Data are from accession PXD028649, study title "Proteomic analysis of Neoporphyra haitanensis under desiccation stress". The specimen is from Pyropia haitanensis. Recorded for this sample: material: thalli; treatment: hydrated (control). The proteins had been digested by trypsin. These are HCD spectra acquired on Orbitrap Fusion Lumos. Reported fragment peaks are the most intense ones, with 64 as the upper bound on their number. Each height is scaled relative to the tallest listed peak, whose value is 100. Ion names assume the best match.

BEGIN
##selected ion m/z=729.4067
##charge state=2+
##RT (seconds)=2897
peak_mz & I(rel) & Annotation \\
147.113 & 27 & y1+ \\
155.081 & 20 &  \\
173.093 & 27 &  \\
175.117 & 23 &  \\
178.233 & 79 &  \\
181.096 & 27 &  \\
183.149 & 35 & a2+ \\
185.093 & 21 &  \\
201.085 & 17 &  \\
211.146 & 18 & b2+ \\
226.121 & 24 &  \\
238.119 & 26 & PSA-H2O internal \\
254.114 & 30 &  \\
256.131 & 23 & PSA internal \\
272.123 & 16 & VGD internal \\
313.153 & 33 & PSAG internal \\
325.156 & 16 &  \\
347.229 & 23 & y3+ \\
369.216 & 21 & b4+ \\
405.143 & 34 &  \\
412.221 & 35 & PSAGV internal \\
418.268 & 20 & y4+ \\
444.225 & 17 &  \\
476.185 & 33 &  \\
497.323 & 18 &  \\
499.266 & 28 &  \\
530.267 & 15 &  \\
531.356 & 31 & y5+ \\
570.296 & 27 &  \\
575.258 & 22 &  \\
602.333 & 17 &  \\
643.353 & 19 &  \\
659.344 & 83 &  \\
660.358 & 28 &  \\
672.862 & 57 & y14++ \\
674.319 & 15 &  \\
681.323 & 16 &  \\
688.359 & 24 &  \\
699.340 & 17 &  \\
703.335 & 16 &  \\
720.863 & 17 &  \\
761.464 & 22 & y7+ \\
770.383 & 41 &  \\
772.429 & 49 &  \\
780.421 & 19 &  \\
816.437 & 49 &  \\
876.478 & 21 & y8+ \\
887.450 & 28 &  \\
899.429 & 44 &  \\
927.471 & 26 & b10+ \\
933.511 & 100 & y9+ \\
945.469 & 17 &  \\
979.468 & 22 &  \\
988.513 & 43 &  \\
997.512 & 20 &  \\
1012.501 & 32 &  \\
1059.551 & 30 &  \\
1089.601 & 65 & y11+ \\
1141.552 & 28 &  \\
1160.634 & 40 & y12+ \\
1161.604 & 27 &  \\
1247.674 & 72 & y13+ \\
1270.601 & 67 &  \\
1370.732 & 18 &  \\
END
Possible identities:
1. LPSAGVGDMVLATVK [0.99]
Mods: none
Calculated monoisotopic mass: 1456.7960 Da
Error: +2.0 ppm
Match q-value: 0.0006
From protein: Uncharacterized protein (I4F81_000174, A0ACC3BIE9)
Protein positions: 52-66
Observed mass: 1456.799 Da
Residues whose order the peaks leave open: G5-V6, M9-V10, T13-V14